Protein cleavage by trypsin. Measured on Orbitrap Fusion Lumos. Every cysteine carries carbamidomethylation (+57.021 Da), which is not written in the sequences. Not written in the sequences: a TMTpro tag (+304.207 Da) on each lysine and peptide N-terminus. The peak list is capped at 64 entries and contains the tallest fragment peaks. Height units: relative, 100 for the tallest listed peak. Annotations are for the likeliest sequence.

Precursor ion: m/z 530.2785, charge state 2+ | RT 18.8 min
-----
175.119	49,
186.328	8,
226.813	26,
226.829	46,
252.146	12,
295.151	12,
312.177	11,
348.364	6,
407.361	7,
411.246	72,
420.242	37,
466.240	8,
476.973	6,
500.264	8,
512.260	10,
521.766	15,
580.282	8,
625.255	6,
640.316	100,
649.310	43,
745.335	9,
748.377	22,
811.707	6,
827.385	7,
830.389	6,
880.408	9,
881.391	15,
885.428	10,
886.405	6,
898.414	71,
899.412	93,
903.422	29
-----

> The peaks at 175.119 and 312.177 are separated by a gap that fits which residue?
Observed difference: 137.058. Matching residue: histidine (H). Residue mass: 137.059.

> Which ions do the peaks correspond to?
175.119 y1, 312.177 y2, 411.246 y3, 640.316 y6, 420.242 b1, 649.310 b4, 748.377 b5, 295.151 y2-NH3, 521.766 precursor-NH3^2+

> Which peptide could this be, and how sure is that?
N(+0.98)GGDVHR
Assignment confidence: confident

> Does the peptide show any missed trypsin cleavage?
Count: 0.